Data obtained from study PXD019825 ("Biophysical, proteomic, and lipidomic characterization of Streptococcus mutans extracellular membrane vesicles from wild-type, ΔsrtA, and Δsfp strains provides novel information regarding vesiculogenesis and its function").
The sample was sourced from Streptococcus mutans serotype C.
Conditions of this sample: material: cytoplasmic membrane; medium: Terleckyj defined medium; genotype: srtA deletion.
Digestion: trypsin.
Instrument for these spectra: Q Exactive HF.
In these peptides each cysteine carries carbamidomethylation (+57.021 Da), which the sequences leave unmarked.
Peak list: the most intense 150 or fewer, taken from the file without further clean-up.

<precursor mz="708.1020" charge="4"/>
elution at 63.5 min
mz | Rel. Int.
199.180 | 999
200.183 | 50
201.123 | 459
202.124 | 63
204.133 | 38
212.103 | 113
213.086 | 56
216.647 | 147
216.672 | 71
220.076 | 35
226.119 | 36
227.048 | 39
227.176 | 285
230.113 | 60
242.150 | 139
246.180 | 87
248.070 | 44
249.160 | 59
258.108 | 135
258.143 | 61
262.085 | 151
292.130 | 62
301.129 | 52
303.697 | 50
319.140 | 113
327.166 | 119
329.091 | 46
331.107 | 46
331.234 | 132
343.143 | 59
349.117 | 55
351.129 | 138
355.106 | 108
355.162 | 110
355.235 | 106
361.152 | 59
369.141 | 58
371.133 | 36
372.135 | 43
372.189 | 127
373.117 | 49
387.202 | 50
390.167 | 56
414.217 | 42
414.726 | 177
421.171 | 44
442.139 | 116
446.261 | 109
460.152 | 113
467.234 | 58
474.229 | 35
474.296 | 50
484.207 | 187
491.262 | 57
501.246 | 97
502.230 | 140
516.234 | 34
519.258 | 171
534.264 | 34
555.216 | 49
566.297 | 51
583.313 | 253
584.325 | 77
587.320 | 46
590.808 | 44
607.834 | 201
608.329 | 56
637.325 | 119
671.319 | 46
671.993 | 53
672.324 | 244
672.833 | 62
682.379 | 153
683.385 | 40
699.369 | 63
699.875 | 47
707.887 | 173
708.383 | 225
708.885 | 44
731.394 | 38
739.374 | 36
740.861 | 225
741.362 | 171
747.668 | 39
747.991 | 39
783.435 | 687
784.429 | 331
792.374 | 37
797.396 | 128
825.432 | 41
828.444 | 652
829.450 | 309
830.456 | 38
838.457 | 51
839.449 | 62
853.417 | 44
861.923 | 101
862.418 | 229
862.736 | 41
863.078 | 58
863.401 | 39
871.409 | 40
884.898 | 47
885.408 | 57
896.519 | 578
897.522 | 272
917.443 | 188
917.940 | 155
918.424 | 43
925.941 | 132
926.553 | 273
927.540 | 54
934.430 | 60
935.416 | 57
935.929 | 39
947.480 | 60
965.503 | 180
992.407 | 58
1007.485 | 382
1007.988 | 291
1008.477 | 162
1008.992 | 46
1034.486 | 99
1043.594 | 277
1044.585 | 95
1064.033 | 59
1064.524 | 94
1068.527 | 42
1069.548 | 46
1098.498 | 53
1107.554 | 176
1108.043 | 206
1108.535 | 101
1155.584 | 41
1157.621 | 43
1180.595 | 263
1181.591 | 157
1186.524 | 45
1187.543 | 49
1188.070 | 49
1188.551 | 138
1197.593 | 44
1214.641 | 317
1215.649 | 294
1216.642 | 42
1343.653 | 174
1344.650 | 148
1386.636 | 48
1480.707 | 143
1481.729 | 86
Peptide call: LLQTCSLYQEIHYSQHPQEEVVK - 99%
Formula: C125H193N33O40S; Error: -0.5 ppm; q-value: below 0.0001; From protein: ABC transporter ATP-binding protein (IGS65_002850, A0AAX1K4I5); Taxon: Streptococcus mutans
Fragment annotation: 199.180 -> a2+; 200.183 -> a2+ 13C; 227.176 -> b2+; 246.180 -> y2+; 331.107 -> int. TCS-H2O; 343.143 -> int. CSL-H2O; 349.117 -> int. TCS; 355.162 -> int. PQE; 355.235 -> b3+; 361.152 -> int. CSL; 414.726 -> y7++; 421.171 -> int. YQE; 474.296 -> y4+; 501.246 -> int. IHYS; 590.808 -> y10++; 671.993 -> y16+++; 672.324 -> y11++; 731.394 -> y6+; 740.861 -> y12++; 741.362 -> y12++ 13C; 797.396 -> y13++; 828.444 -> y7+; 829.450 -> y7+ 13C; 830.456 -> y7+ 13C2; 853.417 -> y14-NH3++; 861.923 -> y14++; 917.443 -> y15-NH3++; 917.940 -> y15-NH3++ 13C; 925.941 -> y15++; 947.480 -> y8-H2O+; 965.503 -> y8+; 1007.485 -> y16++; 1007.988 -> y16++ 13C; 1064.033 -> y17++; 1107.554 -> b9+; 1180.595 -> y10+; 1181.591 -> y10+ 13C; 1187.543 -> y19++; 1343.653 -> y11+; 1344.650 -> y11+ 13C; 1480.707 -> y12+